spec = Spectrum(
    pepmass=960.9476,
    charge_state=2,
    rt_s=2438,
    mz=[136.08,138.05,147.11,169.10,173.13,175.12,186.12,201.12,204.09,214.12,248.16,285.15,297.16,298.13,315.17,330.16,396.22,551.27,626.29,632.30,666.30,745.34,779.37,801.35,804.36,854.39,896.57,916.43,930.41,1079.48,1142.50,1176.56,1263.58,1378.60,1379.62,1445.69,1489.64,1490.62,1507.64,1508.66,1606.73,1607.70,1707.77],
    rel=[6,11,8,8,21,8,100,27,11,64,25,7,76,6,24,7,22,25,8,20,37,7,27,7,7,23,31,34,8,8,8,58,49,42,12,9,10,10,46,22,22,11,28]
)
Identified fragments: 147.11 [y1], 248.16 [y2], 551.27 [y5], 666.30 [y6], 779.37 [y7], 916.43 [y8], 1079.48 [y9], 1176.56 [y10], 1263.58 [y11], 632.30 [y11^2], 1378.60 [y12], 1507.64 [y13], 1606.73 [y14], 1707.77 [y15], 854.39 [y15^2], 214.12 [b2], 315.17 [b3], 745.34 [b7], 1142.50 [b10], 1489.64 [y13-H2O], 1490.62 [y13-NH3], 297.16 [b3-H2O], 298.13 [b3-NH3], 396.22 [b4-H2O], 186.12 [a2], 173.13 [int VT-CO], 201.12 [int VT], 330.16 [int TVE], 626.29 [int PYHID], 136.08 [imm Y]
Best candidate: NVTVEDSPYHIDSSETK
Certainty: 0.99
Modifications: none
Intensity explained: 85%
Bonds covered: 13 of 16
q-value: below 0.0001
Protein: Inorganic pyrophosphatase (DPMN_024284, A0A9D4LPG1)
Observed mass: 1919.881 Da
Order taken from the database: N1-V2, S13-E15

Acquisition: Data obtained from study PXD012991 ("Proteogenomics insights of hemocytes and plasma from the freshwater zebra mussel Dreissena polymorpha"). Species: Dreissena polymorpha. Proteins run briefly into SDS-PAGE, excised as a single band, trypsin digested; peptides analysed by LC-MS/MS on a Q Exactive HF. Proteins were digested with trypsin.